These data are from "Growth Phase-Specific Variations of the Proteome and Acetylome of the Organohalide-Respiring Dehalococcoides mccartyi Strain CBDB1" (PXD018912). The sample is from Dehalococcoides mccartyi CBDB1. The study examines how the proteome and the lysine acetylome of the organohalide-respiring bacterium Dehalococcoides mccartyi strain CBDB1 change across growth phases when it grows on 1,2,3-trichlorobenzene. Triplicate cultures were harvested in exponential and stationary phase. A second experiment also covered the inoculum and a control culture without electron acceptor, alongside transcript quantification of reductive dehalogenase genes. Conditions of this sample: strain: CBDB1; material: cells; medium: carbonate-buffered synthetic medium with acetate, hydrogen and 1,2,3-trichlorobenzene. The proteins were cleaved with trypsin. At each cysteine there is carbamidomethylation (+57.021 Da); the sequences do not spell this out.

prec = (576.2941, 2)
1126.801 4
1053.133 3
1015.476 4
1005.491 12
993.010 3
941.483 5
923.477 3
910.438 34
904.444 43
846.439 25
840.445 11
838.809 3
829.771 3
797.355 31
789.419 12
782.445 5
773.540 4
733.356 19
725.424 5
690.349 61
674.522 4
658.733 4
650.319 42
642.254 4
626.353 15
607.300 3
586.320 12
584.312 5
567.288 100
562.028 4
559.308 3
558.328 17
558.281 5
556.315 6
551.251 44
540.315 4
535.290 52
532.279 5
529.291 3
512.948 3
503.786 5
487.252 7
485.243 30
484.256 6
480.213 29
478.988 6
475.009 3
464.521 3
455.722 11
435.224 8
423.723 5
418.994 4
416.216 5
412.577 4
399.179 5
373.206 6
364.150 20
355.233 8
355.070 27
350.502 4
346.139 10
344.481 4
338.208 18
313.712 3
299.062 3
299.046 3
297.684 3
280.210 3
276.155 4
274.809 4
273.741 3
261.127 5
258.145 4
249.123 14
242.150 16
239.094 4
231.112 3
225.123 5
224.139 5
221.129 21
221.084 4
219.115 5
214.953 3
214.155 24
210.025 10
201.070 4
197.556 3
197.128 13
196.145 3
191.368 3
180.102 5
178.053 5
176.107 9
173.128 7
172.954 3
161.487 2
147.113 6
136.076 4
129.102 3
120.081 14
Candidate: QLLM[+15.9949]VAGM[+15.9949]EK - 99%
Formula: C48H86N12O16S2
Calculated mass: 1150.5726 Da
Precursor mass error: +0.9 ppm
Cleavages seen: 7 of 9
From protein: Aspartate--tRNA(Asp/Asn) ligase (aspS, Q3ZX84)
Species: Dehalococcoides mccartyi
Observed mass: 1150.574 Da
Order taken from the database: Q1-L2, G7-M8
Fragment matches: y1-H2O = 129.102; y1 = 147.113; a2 = 214.155; b2-H2O = 224.139; b2-NH3 = 225.123; b2 = 242.150; y2-H2O = 258.145; LM[+15.9949] internal = 261.127; y2 = 276.155; b3-NH3 = 338.208; b3 = 355.233; y7²⁺ = 399.179; y4-CH4SO = 416.216; y8-CH4SO²⁺ = 423.723; y8²⁺ = 455.722; y4 = 480.213; b4-H2O = 484.256; b4-NH3 = 485.243; y5-CH4SO = 487.252; y5 = 551.251; precursor-H2O²⁺ = 567.288; b5-NH3 = 584.312; y6-CH4SO = 586.320; y6 = 650.319; y7-CH4SO = 733.356; y7 = 797.355; y8-CH4SO = 846.439; y8 = 910.438; b9-CH4SO = 941.483
Another precursor seems to contribute: FTDVPEM[+15.9949]GIK/2 at m/z 576.78, with b2 = 249.123; b3 = 364.150; y6 = 690.349; y7 = 789.419; y8 = 904.444; y9 = 1005.491